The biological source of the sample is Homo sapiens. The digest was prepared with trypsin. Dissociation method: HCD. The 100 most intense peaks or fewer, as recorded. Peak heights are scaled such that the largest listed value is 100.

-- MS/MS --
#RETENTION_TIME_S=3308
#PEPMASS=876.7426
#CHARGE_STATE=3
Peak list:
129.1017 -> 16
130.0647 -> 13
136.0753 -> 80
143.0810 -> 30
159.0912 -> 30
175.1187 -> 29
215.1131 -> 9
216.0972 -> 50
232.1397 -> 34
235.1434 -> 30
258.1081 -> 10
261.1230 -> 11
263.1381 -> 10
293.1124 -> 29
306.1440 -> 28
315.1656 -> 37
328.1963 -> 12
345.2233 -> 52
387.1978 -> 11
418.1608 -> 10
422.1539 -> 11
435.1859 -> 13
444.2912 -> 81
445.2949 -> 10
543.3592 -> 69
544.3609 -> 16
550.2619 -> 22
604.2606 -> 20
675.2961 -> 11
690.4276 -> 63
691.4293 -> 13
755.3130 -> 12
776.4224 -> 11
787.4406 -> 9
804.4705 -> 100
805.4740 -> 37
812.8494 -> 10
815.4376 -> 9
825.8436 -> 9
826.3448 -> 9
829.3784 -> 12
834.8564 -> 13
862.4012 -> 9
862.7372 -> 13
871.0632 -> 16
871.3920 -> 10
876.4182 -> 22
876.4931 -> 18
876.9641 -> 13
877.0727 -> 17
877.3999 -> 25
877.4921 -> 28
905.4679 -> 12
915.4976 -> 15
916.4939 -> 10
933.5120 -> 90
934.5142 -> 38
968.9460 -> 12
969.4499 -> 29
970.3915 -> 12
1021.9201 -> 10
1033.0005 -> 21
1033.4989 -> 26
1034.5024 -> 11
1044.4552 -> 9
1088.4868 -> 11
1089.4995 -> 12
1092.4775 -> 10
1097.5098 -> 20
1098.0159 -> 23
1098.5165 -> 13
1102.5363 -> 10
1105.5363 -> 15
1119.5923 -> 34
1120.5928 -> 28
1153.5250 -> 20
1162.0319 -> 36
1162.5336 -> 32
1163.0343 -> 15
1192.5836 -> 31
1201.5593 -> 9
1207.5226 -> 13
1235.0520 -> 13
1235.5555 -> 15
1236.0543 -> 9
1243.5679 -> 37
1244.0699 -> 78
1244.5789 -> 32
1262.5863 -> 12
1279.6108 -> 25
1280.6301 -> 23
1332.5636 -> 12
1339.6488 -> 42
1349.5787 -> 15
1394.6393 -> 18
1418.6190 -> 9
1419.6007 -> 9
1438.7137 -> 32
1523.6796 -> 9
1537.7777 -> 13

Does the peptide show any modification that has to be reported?
Yes. Mods: carbamylation on the N-terminus and carbamidomethylation on C11.

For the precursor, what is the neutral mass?
Taking the proton mass 1.00728 off the m/z and then multiplying by 3 gives 2627.206 Da.

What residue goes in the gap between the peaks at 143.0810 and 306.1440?
The residue matching the gap of 163.0630 is tyrosine (Y), residue mass 163.0633.

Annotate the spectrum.
mz,ion
175.1187,y1
232.1397,y2
345.2233,y3
444.2912,y4
543.3592,y5
690.4276,y6
804.4705,y7
933.5120,y8
1119.5923,y9
1279.6108,y10
1394.6393,y11
1523.6796,y12
968.9460,y15^2
1033.0005,y16^2
1097.5098,y17^2
1162.0319,y18^2
1243.5679,y19^2
829.3784,y19^3
143.0810,b1
306.1440,b2
435.1859,b3
1105.5363,b8
1349.5787,b10
675.2961,b10^2
755.3130,b11^2
215.1131,y2-NH3
328.1963,y3-NH3
787.4406,y7-NH3
915.4976,y8-H2O
1262.5863,y10-NH3
1153.5250,y18-NH3^2
1235.0520,y19-NH3^2
1088.4868,b8-NH3
1332.5636,b10-NH3
871.0632,precursor-NH3^3
258.1081,int. EQ
293.1124,int. YE
422.1539,int. YEE
136.0753,Y immonium
159.0912,W immonium
445.2949,y4 isotope
544.3609,y5 isotope
691.4293,y6 isotope
805.4740,y7 isotope
871.3920,precursor-NH3^3 isotope
916.4939,y8-H2O isotope
934.5142,y8 isotope
1033.4989,y16^2 isotope
1089.4995,b8-NH3 isotope
1098.0159,y17^2 isotope
1098.5165,y17^2 2nd isotope
1120.5928,y9 isotope
1162.5336,y18^2 isotope
1163.0343,y18^2 2nd isotope
1235.5555,y19-NH3^2 isotope
1236.0543,y19-NH3^2 2nd isotope
1244.0699,y19^2 isotope
1244.5789,y19^2 2nd isotope

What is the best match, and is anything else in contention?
{"[+43.0058]-VYEEKREQEDC[+57.0215]WENFVVLGR": 0.99}